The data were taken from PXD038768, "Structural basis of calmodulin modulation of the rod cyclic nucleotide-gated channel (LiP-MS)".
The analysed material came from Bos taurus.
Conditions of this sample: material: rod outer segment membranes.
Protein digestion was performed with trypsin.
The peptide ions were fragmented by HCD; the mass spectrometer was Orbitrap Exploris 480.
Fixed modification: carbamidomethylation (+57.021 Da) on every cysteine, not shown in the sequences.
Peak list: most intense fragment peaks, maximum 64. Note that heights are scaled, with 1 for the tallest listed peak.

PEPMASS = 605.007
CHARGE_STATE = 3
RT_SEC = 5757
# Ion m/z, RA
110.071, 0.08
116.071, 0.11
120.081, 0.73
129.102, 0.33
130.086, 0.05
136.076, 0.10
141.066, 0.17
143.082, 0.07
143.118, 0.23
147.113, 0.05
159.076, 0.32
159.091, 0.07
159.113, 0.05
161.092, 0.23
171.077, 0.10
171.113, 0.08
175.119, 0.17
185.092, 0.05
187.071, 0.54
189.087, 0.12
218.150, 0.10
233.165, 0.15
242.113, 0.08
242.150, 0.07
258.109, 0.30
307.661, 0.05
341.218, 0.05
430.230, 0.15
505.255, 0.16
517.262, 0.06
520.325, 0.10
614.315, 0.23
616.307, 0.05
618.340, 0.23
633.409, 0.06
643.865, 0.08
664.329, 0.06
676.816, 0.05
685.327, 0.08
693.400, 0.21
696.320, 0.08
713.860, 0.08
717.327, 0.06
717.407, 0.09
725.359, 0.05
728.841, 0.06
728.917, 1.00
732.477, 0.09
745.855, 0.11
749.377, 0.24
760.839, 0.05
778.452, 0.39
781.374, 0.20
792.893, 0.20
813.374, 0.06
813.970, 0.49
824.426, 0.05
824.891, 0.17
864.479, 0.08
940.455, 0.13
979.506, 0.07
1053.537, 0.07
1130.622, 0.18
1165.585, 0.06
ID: GEAVAVRPGEDVLFVVR
Confidence: very likely
Monoisotopic mass: 1811.9894 Da; Explained intensity: 51%; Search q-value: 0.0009; From protein: VPS10 domain-containing receptor SorCS2 (SORCS2, A0A3Q1MCZ0); Position in protein: 787-803; Taxon: Bos taurus; Measured neutral mass: 1811.999 Da
Explained peaks:
175.119  y1
520.325  y4
633.409  y5
732.477  y6
1130.622  y10
643.865  y11 2+
693.400  y12 2+
728.917  y13 2+
778.452  y14 2+
813.970  y15 2+
187.071  b2
258.109  b3
159.076  a2
143.118  int AV-CO
171.113  int AV
242.150  int AVA
341.218  int AVAV
120.081  imm F